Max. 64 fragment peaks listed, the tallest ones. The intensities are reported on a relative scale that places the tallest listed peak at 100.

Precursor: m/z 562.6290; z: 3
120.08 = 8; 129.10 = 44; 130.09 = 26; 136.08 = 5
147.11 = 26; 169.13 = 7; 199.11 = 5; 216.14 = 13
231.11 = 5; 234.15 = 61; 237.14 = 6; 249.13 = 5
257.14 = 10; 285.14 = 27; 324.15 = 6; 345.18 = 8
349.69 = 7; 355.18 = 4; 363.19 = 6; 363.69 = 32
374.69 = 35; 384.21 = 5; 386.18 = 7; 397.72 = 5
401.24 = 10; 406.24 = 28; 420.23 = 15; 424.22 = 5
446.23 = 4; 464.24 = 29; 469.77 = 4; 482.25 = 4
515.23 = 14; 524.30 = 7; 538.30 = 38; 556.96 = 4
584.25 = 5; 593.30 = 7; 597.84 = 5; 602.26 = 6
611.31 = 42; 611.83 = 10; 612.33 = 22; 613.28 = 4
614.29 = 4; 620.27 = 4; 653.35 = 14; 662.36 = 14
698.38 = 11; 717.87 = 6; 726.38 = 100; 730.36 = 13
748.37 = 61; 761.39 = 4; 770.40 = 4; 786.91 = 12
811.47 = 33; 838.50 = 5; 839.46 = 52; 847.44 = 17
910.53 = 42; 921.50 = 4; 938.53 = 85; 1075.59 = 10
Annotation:
147.11,y1+ +K
234.15,y2+ +S
363.19,y3+ +E
464.24,y4+ +T
611.31,y5+ +F
748.37,y6+ +H
374.69,y6++
847.44,y7+ +V
424.22,y7++
786.91,y13++
401.24,b3+ +IMR
612.33,b5+ +PN
726.38,b6+ +N
363.69,b6++
839.46,b7+ +L
420.23,b7++
938.53,b8+ +V
469.77,b8++
1075.59,b9+ +H
538.30,b9++
611.83,b10++ +F
662.36,b11++ +T
770.40,b13++ +ES
129.10,y1-H2O+
130.09,y1-NH3+
216.14,y2-H2O+
345.18,y3-H2O+
446.23,y4-H2O+
593.30,y5-H2O+
730.36,y6-H2O+
384.21,b3-NH3+
355.18,b6-NH3++
921.50,b8-NH3+
653.35,b11-H2O++
717.87,b12-H2O++
761.39,b13-H2O++
698.38,a6+
811.47,a7+
910.53,a8+
556.96,p-NH3+++
231.11,int FT-H2O
237.14,int VH
249.13,int FT
257.14,int HF-CO
285.14,int HF
386.18,int HFT
482.25,int RPNN
515.23,int HFTE
120.08,immonium F
Peptide call: IMRPNNLVHFTESK
ID confidence: 0.99
Calculated mass: 1684.8719 Da
Cleavages seen: 11 of 13
Observed mass: 1684.865 Da
Peptide ends: one end was not made by the enzyme

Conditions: The proteins underwent trypsin digestion. The mass spectrometer used was Orbitrap Exploris 480, with HCD as the fragmentation method.